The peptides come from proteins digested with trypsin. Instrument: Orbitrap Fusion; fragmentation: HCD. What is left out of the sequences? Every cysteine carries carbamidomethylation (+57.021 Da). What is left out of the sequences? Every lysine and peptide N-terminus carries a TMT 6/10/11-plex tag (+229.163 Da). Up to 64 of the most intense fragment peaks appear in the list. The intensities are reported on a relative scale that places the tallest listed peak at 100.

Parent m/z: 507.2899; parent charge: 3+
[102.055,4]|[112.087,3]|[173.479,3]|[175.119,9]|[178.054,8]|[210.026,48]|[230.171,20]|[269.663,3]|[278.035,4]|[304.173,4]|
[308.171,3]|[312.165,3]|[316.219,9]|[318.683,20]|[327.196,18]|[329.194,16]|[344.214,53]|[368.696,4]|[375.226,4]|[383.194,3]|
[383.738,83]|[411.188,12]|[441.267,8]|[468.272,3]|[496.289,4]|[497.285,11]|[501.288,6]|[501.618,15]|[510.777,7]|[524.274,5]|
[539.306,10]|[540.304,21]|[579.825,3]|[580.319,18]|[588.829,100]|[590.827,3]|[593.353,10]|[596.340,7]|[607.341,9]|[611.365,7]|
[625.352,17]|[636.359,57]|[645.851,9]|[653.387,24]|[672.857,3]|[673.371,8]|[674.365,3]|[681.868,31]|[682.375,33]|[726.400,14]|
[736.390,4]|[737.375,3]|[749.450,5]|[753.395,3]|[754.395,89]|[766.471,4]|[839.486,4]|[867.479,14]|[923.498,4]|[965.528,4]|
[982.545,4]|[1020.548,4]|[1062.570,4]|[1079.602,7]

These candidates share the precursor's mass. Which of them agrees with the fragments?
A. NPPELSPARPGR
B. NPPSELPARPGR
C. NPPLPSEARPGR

It's B: NPPSELPARPGR. The number of matched b and y ions is 13 for A, 17 for B and 10 for C.

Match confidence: 99%
Annotation:
* 175.119 = y1
* 329.194 = y3
* 653.387 = y6
* 327.196 = y6++
* 766.471 = y7
* 383.738 = y7++
* 982.545 = y9
* 1079.602 = y10
* 540.304 = y10++
* 588.829 = y11++
* 344.214 = b1
* 441.267 = b2
* 625.352 = b4
* 754.395 = b5
* 867.479 = b6
* 596.340 = b9++
* 673.371 = b11++
* 312.165 = y3-NH3
* 468.272 = y4-NH3
* 539.306 = y5-NH3
* 636.359 = y6-NH3
* 318.683 = y6-NH3++
* 749.450 = y7-NH3
* 375.226 = y7-NH3++
* 1062.570 = y10-NH3
* 579.825 = y11-H2O++
* 580.319 = y11-NH3++
* 607.341 = b4-H2O
* 736.390 = b5-H2O
* 737.375 = b5-NH3
* 316.219 = a1
* 726.400 = a5
* 839.486 = a6
* 501.288 = precursor-H2O+++
* 501.618 = precursor-NH3+++
* 411.188 = int(PPSE)
* 524.274 = int(PPSEL)
* 102.055 = E immonium
* 112.087 = R-NH3 immonium
* 230.171 = intact tag